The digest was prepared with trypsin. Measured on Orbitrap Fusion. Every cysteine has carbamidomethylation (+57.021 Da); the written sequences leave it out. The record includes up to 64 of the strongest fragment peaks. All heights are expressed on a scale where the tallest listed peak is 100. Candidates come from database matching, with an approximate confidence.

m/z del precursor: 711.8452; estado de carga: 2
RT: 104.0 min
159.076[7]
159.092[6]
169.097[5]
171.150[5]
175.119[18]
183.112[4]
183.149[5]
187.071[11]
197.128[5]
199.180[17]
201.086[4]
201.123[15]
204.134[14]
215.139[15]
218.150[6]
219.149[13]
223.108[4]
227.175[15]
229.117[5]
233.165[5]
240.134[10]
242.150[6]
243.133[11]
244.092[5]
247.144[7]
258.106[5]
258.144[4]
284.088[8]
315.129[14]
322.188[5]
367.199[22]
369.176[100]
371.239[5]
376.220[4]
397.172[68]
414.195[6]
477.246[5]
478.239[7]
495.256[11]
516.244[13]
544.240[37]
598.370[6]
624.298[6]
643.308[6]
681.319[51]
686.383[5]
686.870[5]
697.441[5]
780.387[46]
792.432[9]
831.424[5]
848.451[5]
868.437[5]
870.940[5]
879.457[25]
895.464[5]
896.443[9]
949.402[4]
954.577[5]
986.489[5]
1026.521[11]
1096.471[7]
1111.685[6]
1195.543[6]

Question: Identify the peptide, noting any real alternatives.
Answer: (-17.03)-QGDIFVVGEQYGK (0.99)

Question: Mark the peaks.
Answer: GE-CO internal (159.076); GE internal (187.071); DI-CO internal (201.123); y2 (204.134); FV-CO internal (219.149); DI internal (229.117); FV internal (247.144); EQ internal (258.106); b3 (284.088); GEQ internal (315.129); y3 (367.199); a4 (369.176); b4 (397.172); VGEQ internal (414.195); y4-H2O (477.246); y4 (495.256); a5 (516.244); b5 (544.240); y5 (624.298); b6 (643.308); y6 (681.319); y7 (780.387); y8 (879.457); y9 (1026.521)

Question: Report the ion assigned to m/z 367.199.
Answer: At m/z 367.199: y3, corresponding to the last 3 residues (YGK), charge 1+.

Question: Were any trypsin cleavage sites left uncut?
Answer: No, none.